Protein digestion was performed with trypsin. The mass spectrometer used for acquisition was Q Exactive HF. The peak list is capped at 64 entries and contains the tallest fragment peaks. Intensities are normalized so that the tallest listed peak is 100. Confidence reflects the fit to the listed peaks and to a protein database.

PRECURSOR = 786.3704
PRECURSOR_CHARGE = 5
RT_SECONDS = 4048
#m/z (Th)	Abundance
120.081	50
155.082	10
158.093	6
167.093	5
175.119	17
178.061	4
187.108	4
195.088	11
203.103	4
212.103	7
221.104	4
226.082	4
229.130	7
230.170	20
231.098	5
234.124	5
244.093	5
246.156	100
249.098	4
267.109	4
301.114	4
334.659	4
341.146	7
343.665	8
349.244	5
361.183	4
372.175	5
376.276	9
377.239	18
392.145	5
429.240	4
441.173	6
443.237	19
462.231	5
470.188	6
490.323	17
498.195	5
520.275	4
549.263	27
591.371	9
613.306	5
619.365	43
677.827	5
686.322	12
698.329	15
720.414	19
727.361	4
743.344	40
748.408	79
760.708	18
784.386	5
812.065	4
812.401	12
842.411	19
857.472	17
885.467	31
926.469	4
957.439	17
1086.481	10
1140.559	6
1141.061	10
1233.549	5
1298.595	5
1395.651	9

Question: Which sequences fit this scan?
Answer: [TMT6plex]-FLEEHPGGEEVLREQAGGDATENFEDVGHSTDAR 99%

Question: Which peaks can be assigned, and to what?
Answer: immonium F = 120.081, internal-PG = 155.082, y1-NH3 = 158.093, internal-GH-CO = 167.093, y1 = 175.119, internal-GH = 195.088, internal-TE-CO = 203.103, internal-PGG = 212.103, internal-EN-H2O = 226.082, y2-NH3 = 229.130, intact tag = 230.170, internal-TE = 231.098, internal-EN = 244.093, y2 = 246.156, internal-EH-H2O = 249.098, internal-EH = 267.109, internal-AGGD = 301.114, y6-H2O^2 = 334.659, internal-PGGE = 341.146, y6^2 = 343.665, a1 = 349.244, y3 = 361.183, y7^2 = 372.175, b1 = 377.239, internal-FED = 392.145, internal-HSTD = 441.173, b5^2 = 443.237, y4 = 462.231, internal-PGGEE = 470.188, b2 = 490.323, b7^2 = 520.275, y5 = 549.263, a3 = 591.371, b9^2 = 613.306, b3 = 619.365, b10^2 = 677.827, y6 = 686.322, a4 = 720.414, b11^2 = 727.361, y7 = 743.344, b4 = 748.408, b19^3 = 760.708, b20^3 = 784.386, y8 = 842.411, a5 = 857.472, b5 = 885.467, b14^2 = 926.469, y9 = 957.439, y10 = 1086.481, b19^2 = 1140.559, b19^2 M+1 = 1141.061, y11 = 1233.549

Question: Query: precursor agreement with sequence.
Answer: We calculate m/z 786.3702, so the error is +0.3 ppm.

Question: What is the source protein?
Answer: Cytochrome b5 (Cyb5a, P56395), residues 40 to 73.

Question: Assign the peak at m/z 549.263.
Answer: Peak at m/z 549.263, assigned y5: the last 5 residues (STDAR), charge 1+.